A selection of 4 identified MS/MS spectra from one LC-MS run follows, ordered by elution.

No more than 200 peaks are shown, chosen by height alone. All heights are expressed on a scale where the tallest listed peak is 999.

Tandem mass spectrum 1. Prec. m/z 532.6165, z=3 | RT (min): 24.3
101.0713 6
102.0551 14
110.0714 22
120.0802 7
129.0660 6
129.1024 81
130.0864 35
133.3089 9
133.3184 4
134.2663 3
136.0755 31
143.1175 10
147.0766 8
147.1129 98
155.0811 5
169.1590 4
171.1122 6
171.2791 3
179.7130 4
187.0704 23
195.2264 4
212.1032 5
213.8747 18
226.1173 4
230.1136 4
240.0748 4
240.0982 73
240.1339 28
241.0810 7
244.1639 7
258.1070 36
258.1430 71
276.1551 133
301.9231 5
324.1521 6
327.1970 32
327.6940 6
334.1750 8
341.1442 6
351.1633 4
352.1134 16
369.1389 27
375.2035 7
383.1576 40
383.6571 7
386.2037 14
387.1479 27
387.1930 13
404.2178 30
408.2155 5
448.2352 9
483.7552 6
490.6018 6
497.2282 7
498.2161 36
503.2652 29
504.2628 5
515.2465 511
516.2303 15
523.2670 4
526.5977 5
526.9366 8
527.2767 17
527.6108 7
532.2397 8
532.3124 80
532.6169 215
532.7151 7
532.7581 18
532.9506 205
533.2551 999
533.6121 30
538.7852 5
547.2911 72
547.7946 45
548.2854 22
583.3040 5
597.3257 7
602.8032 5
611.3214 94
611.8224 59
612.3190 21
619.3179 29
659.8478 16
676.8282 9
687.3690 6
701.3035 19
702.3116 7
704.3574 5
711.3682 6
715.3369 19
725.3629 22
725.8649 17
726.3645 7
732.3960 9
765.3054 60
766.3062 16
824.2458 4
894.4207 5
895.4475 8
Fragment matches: 147.11 is y1+ +K | 375.20 is y3+ +PM | 503.27 is y5+ +AG | 327.20 is b5++ | 547.29 is b9++ | 611.32 is b11++ +AG | 659.85 is b12++ +P | 725.36 is b13++ +M | 129.10 is y1-H2O+ | 130.09 is y1-NH3+ | 711.37 is y13-H2O++ | 602.80 is b11-NH3++ | 526.94 is prec-NH3+++ | 532.62 is prec+++ | 226.12 is int(AGP) | 341.14 is int(PDAG) | 102.06 is E immonium | 532.95 is prec+++ 13C | 547.79 is b9++ 13C | 611.82 is b11++ 13C | 612.32 is b11++ 13C2 | 725.86 is b13++ 13C | 726.36 is b13++ 13C2
First choice: RKRPDEVPDAGPMK (0.90)

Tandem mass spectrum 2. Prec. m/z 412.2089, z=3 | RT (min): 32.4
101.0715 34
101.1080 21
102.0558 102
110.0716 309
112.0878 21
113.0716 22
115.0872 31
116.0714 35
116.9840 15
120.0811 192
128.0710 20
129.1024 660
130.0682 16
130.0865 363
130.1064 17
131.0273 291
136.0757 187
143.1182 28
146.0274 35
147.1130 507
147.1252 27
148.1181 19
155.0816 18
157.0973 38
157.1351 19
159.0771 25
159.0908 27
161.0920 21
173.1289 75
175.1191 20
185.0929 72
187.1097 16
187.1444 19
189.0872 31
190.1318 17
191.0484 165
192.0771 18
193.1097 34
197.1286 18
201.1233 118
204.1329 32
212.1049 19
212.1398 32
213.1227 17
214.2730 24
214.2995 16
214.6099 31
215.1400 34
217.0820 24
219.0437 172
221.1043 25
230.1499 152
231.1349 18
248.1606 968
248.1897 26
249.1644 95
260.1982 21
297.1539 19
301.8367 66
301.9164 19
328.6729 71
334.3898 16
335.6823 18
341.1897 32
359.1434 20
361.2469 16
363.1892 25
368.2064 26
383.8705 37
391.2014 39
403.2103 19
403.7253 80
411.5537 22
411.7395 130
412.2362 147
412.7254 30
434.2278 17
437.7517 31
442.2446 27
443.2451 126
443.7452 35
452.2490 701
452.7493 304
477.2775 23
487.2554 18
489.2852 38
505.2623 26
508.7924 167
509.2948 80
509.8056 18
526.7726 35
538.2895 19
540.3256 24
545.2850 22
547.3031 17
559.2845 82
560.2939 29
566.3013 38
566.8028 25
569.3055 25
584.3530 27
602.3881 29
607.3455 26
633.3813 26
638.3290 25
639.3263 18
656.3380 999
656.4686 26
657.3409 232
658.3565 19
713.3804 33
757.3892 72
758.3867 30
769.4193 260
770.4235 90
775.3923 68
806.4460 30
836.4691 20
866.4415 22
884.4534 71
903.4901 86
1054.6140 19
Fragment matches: 147.11 is y1+ +K | 248.16 is y2+ +T | 363.19 is y3+ +D | 806.45 is y7+ | 403.73 is y7++ | 903.49 is y8+ +P | 452.25 is y8++ | 301.84 is y8+++ | 508.79 is y9++ +L | 566.30 is y10++ +D | 219.04 is b2+ +CD | 129.10 is y1-H2O+ | 130.09 is y1-NH3+ | 230.15 is y2-H2O+ | 231.13 is y2-NH3+ | 116.07 is y2-NH3++ | 443.25 is y8-H2O++ | 191.05 is a2+ | 157.10 is int(PS-CO) | 173.13 is int(TV-CO) | 185.09 is int(PS) | 189.09 is int(DT-CO) | 201.12 is int(TV) | 217.08 is int(DT) | 442.24 is int(PSRT) | 656.34 is int(PSRTVD) | 101.11 is K immonium | 112.09 is R-NH3 immonium | 130.11 is y1-H2O+ 13C | 148.12 is y1+ 13C | 249.16 is y2+ 13C | 443.75 is y8-H2O++ 13C | 452.75 is y8++ 13C | 509.29 is y9++ 13C | 566.80 is y10++ 13C | 657.34 is int(PSRTVD) 13C
First choice: CDLPSRTVDTK (0.99)

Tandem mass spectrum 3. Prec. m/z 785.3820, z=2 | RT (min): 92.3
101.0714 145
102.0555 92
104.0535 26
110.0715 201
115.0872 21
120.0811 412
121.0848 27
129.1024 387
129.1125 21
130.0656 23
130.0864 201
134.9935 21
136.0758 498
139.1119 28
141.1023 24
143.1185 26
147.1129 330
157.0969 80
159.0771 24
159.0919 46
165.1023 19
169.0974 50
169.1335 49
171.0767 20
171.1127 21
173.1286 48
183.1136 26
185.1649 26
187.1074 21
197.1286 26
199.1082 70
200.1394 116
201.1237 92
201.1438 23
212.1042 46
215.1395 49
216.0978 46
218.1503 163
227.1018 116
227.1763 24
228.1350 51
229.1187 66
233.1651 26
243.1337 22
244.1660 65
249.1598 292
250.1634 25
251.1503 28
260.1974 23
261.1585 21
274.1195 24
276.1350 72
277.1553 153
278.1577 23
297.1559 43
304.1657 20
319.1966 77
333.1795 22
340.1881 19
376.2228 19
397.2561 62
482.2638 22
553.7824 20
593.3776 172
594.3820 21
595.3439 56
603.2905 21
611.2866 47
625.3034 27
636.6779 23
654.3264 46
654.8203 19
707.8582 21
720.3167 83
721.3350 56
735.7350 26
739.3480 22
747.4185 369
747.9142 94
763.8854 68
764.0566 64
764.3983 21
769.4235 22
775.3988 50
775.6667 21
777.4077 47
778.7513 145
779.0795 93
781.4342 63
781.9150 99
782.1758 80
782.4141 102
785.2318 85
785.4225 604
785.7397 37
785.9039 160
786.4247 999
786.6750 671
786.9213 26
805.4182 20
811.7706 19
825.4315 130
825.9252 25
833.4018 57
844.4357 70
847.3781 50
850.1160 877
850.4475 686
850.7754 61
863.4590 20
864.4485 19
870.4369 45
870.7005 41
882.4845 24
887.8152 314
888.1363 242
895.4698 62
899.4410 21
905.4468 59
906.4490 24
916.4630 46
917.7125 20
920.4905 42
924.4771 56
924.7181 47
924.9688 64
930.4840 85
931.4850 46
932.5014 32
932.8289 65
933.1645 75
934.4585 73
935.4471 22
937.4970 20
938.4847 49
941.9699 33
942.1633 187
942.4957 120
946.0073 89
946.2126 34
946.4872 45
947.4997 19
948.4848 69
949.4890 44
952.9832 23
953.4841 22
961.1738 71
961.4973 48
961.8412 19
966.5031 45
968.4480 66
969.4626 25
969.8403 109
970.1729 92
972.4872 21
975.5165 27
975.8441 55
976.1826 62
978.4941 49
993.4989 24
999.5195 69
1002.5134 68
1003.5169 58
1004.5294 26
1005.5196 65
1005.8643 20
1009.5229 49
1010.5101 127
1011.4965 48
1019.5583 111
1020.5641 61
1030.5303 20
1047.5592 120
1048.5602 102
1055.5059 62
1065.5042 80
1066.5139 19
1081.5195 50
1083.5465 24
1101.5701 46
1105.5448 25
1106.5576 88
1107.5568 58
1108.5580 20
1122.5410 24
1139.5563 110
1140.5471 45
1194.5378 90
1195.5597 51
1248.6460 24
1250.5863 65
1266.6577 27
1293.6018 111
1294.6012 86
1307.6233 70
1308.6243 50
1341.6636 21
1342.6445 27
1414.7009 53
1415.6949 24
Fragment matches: 147.11 is y1+ +K | 720.32 is y5+ | 833.40 is y6+ +I | 934.46 is y7+ +T | 1065.50 is y8+ +M | 1194.54 is y9+ +E | 1293.60 is y10+ +V | 277.16 is b2+ +YI | 376.22 is b3+ +V | 850.45 is b7+ | 129.10 is y1-H2O+ | 130.09 is y1-NH3+ | 249.16 is a2+ | 102.06 is E immonium | 104.05 is M immonium | 136.08 is Y immonium | 159.09 is W immonium | 250.16 is a2+ 13C | 278.16 is b2+ 13C | 1066.51 is y8+ 13C | 1294.60 is y10+ 13C
First choice: YIVEMTIWEEEK (0.99)

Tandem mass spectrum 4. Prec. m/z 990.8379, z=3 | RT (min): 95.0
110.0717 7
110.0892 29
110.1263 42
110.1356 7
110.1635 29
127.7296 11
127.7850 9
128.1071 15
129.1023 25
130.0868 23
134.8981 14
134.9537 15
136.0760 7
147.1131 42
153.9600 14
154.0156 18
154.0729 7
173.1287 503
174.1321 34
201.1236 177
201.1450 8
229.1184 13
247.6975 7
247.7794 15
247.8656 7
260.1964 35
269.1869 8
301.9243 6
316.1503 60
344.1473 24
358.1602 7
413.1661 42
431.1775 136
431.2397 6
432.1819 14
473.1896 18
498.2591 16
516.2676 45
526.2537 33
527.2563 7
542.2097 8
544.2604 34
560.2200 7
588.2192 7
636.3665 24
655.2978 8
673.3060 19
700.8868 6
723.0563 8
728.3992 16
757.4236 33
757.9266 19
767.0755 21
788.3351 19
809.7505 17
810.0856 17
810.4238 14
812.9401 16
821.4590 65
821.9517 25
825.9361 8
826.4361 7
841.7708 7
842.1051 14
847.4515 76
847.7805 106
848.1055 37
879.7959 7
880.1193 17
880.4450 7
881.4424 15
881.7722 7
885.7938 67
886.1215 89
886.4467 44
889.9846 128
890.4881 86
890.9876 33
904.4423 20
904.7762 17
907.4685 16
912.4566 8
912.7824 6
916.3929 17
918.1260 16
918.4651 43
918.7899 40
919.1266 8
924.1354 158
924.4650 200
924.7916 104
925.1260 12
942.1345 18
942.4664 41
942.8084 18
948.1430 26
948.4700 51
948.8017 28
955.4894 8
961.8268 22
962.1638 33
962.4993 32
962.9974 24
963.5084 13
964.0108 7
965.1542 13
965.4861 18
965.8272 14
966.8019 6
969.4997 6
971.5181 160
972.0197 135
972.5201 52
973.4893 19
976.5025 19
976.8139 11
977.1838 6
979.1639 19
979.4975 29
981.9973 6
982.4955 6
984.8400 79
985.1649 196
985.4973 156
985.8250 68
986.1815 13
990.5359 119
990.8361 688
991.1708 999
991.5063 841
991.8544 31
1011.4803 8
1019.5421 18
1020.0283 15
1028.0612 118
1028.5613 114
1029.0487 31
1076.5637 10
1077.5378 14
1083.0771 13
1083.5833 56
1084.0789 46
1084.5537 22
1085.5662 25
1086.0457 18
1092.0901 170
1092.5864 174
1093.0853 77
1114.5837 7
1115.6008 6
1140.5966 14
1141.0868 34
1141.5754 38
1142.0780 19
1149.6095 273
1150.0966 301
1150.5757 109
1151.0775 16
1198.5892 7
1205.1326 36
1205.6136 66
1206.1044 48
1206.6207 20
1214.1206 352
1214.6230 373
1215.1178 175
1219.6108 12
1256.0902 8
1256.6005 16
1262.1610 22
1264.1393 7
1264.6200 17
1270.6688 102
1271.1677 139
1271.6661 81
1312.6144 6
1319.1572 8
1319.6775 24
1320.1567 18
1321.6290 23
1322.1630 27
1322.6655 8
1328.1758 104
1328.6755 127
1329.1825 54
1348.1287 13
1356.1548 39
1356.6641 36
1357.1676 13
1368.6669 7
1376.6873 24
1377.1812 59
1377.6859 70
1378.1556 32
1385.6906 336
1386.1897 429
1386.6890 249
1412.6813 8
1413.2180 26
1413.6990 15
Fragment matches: 147.11 is y1+ +K | 260.20 is y2+ +L | 636.37 is y10++ | 700.89 is y11++ +E | 757.42 is y12++ +L | 821.46 is y13++ +Q | 889.98 is y14++ +H | 971.52 is y15++ +Y | 1028.06 is y16++ +L | 1092.09 is y17++ +Q | 1149.61 is y18++ +D | 1214.12 is y19++ +E | 1270.67 is y20++ +L | 1328.18 is y21++ +D | 885.79 is y21+++ | 1385.69 is y22++ +D | 924.14 is y22+++ | 961.83 is y23+++ +I | 201.12 is b2+ +SI | 316.15 is b3+ +D | 431.18 is b4+ +D | 544.26 is b5+ +L | 673.31 is b6+ +E | 788.34 is b7+ +D | 916.39 is b8+ +Q | 1356.15 is b22++ | 1412.68 is b23++ +L | 129.10 is y1-H2O+ | 130.09 is y1-NH3+ | 812.94 is y13-NH3++ | 1019.54 is y16-NH3++ | 1083.08 is y17-H2O++ | 1083.58 is y17-NH3++ | 1140.60 is y18-H2O++ | 1141.09 is y18-NH3++ | 1205.13 is y19-H2O++ | 1205.61 is y19-NH3++ | 1262.16 is y20-NH3++ | 1319.16 is y21-H2O++ | 1319.68 is y21-NH3++ | 1376.69 is y22-H2O++ | 1377.18 is y22-NH3++ | 413.17 is b4-H2O+ | 526.25 is b5-H2O+ | 655.30 is b6-H2O+ | 173.13 is a2+ | 516.27 is a5+ | 984.84 is prec-H2O+++ | 985.16 is prec-NH3+++ | 990.84 is prec+++ | 229.12 is int(ID) | 344.15 is int(IDD) | 358.16 is int(DLE) | 473.19 is int(DDLE) | 110.07 is H immonium | 136.08 is Y immonium | 174.13 is a2+ 13C | 432.18 is b4+ 13C | 527.26 is b5-H2O+ 13C | 757.93 is y12++ 13C | 886.12 is y21+++ 13C | 890.49 is y14++ 13C | 890.99 is y14++ 13C2 | 924.47 is y22+++ 13C | 924.79 is y22+++ 13C2 | 925.13 is y22+++ 13C3 | 962.16 is y23+++ 13C | 962.50 is y23+++ 13C2 | 972.02 is y15++ 13C | 972.52 is y15++ 13C2 | 985.50 is prec-NH3+++ 13C | 985.83 is prec-NH3+++ 13C2 | 991.17 is prec+++ 13C | 991.51 is prec+++ 13C2 | 1028.56 is y16++ 13C | 1084.08 is y17-NH3++ 13C | 1092.59 is y17++ 13C | 1093.09 is y17++ 13C2 | 1214.62 is y19++ 13C | 1215.12 is y19++ 13C2 | 1271.17 is y20++ 13C | 1271.67 is y20++ 13C2 | 1328.68 is y21++ 13C | 1329.18 is y21++ 13C2 | 1356.66 is b22++ 13C | 1357.17 is b22++ 13C2 | 1377.69 is y22-NH3++ 13C | 1386.19 is y22++ 13C | 1386.69 is y22++ 13C2
First choice: SIDDLEDQLYHQLEQNRRLTNELK (0.99)

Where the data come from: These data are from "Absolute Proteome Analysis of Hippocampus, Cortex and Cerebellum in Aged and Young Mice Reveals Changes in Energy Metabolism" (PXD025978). The sample analysed here came from Mus musculus. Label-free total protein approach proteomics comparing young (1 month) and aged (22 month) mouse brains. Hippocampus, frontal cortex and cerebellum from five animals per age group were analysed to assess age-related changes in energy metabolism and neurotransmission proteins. Recorded for this sample: strain: C57BL/10J; extract: SDS lysate, MED FASP LysC and trypsin digest. Digestion of the proteins employed trypsin. Note that the data were acquired on Q Exactive HF with HCD fragmentation.